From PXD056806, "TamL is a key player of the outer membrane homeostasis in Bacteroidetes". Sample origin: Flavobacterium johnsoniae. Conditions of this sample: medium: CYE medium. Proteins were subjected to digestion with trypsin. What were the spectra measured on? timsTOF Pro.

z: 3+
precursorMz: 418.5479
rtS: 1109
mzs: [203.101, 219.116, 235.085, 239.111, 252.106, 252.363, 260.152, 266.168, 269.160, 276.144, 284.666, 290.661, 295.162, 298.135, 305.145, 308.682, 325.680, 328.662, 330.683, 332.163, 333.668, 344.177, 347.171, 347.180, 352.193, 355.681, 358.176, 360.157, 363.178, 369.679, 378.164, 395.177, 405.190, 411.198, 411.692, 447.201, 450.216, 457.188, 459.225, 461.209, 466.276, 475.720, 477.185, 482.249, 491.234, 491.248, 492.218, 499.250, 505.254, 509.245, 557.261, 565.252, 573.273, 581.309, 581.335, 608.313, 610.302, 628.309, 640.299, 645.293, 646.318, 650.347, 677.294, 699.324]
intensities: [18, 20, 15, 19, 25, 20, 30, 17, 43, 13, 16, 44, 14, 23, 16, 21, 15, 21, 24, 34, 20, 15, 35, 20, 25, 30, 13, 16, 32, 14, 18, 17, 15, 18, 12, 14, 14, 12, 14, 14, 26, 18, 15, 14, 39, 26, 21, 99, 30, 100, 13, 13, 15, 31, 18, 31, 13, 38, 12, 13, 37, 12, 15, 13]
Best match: NHKEVFTEIH
Posterior probability: 99%
Modifications: none
Molecular formula: C56H84N16O17
Calculated monoisotopic mass: 1252.6200 Da
Matched intensity: 36%
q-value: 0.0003
Measured neutral mass: 1252.622 Da
Stretches of unproven order: N1-H2, K3-E4, T7-E8, I9-H10
Matched peaks:
252.106 → b2
269.160 → y2
360.157 → int. FTE-H2O
363.178 → b3-NH3
369.679 → b6-NH3(2+)
378.164 → int. FTE
491.234 → b4-H2O
491.248 → int. FTEI
492.218 → b4-NH3
499.250 → y4
509.245 → b4
608.313 → b5
628.309 → y5-H2O
646.318 → y5